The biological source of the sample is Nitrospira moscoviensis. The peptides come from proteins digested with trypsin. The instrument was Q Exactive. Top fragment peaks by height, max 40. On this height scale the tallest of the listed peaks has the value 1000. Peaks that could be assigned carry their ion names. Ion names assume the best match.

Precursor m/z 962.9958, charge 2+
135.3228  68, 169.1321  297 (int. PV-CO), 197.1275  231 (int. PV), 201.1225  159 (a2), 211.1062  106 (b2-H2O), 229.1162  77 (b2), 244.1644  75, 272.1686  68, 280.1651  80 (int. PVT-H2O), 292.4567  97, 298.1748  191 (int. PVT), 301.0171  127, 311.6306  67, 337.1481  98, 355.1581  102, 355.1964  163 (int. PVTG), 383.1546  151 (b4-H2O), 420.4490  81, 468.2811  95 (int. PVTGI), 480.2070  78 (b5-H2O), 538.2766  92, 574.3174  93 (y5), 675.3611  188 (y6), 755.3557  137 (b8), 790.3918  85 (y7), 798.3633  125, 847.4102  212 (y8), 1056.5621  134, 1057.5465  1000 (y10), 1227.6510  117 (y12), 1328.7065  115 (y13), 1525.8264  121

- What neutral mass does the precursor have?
  1923.977 Da, where the mass equals 2 times (m/z − 1.00728).

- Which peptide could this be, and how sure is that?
  #1 EVGDPVTGIPIGN[Deamidated]TEANLK	very strong

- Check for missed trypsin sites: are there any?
  Missed cleavages: none.